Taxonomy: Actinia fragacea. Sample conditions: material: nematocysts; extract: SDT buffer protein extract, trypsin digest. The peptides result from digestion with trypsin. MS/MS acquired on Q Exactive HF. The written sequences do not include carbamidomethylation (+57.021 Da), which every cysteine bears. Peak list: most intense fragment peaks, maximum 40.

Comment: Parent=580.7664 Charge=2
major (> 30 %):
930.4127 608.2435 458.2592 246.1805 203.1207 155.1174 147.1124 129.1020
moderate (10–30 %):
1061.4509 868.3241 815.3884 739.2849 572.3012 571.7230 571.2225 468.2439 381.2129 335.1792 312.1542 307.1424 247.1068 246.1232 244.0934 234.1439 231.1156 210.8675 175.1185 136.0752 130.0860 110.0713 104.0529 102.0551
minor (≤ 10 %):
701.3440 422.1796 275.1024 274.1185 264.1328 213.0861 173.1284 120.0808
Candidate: VMDNENPDVK
Chance of being right: 99%
Mods: none
Elemental formula: C47H77N13O19S
Calculated mass: 1159.5179 Da
Explained intensity: 56%
Protein match: Probable protein disulfide-isomerase A4 isoform X1 (LOC116305047, A0A6P8IXX3)
Residues: 818-827
Observed mass: 1159.518 Da
Order not shown by the fragments: P7-D8
What each peak is: 203.1207 (a2), 930.4127 (y8), 458.2592 (y4), 129.1020 (y1-18), 246.1805 (y2), 147.1124 (y1), 104.0529 (Imm-M), 815.3884 (y7), 1061.4509 (y9), 130.0860 (y1-17), 572.3012 (y5), 231.1156 (b2), 102.0551 (Imm-E), 244.0934 (internal NE), 312.1542 (internal PDV), 213.0861 (internal PD), 701.3440 (y6)